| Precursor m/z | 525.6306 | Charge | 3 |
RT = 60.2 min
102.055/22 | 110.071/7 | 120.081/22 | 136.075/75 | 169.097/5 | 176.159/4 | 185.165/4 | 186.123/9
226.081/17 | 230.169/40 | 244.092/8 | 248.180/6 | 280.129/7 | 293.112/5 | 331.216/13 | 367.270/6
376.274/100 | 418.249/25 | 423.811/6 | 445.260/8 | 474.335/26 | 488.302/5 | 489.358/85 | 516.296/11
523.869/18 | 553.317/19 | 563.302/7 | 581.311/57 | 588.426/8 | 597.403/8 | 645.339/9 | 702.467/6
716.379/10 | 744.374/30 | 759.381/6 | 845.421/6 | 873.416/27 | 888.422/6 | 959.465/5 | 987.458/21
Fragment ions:
immonium E: 102.055
immonium Y: 136.075
EN-H2O internal: 226.081
tag ion: 230.169
EN internal: 244.092
YE internal: 293.112
b(1): 331.216
y(1): 376.274
b(2): 418.249
y(2): 489.358
a(3): 553.317
b(3)-H2O: 563.302
b(3): 581.311
y(3): 588.426
y(4): 702.467
a(4): 716.379
b(4): 744.374
a(5): 845.421
b(5): 873.416
a(6): 959.465
b(6): 987.458
Best hit: (tmt)-TSYYENVIK(tmt) (0.99)
Mods: a TMT 6/10/11-plex tag on the N-terminus and a TMT 6/10/11-plex tag on K9 | Formula: C67[13C]8H117N13[15N]2O21 | Calculated monoisotopic mass: 1573.8758 Da | Share of listed intensity explained: 77% | Bonds covered: 8 of 8 | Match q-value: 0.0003 | From protein: Tyrosine--tRNA ligase, cytoplasmic (Yars1, Q91WQ3) | Protein's organism: Mus musculus | Precursor neutral mass: 1573.870 Da

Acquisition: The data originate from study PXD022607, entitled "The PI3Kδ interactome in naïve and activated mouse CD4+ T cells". Sample from Mus musculus. The sample: material: CD4+ T cell blasts; extract: streptavidin affinity purification; mixed: p110δ-AviTag vs control pull-down, unstimulated vs TCR-stimulated. The proteins underwent trypsin digestion. The peptide ions were fragmented by HCD; the mass spectrometer was Q Exactive Plus.